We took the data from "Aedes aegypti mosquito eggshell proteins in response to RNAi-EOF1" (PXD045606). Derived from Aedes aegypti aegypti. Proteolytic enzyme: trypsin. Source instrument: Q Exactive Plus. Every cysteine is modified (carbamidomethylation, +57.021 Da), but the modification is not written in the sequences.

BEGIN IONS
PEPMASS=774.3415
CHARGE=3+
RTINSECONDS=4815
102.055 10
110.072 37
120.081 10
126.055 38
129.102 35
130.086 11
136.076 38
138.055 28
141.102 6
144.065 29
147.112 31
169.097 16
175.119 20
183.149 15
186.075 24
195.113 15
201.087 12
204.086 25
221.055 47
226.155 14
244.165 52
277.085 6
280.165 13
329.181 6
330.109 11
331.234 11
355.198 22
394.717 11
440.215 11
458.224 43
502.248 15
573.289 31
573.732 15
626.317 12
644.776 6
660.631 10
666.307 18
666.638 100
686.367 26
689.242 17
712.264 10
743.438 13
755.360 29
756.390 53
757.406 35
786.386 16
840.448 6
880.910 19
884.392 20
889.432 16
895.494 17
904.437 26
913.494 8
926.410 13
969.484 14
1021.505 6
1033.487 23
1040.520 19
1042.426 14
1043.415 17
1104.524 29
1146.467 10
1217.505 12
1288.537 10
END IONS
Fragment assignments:
m/z 147.112: y1 +K
m/z 244.165: y2 +P
m/z 502.248: y4 +EE
m/z 573.289: y5 +A
m/z 686.367: y6 +L
m/z 757.406: y7 +A
m/z 904.437: y8 +M[Oxidation]
m/z 1033.487: y9 +E
m/z 1104.524: y10 +A
m/z 329.181: b3 +KEA
m/z 458.224: b4 +E
m/z 626.317: b6 +PA
m/z 755.360: b7 +E
m/z 884.392: b8 +E
m/z 1146.467: b10 +M[Oxidation]D
m/z 573.732: b10^2
m/z 1217.505: b11 +A
m/z 1288.537: b12 +A
m/z 644.776: b12^2
m/z 129.102: y1-18
m/z 130.086: y1-17
m/z 226.155: y2-18
m/z 355.198: y3-18
m/z 840.448: y8-64
m/z 969.484: y9-64
m/z 1040.520: y10-64
m/z 440.215: b4-18
m/z 689.242: internal PAEEM[Oxidation]D
m/z 102.055: imm E
Rank 1: KEAEPAEEM[Oxidation]DAAEM[Oxidation]ALAEEPK
Reliability: secure
Formula: C95H153N23O40S2
Calculated monoisotopic mass: 2320.0087 Da
Precursor error: -2.6 ppm
Intensity explained: 44%
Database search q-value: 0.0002
Order taken from the database: K1-A3, P5-A6, M9-D10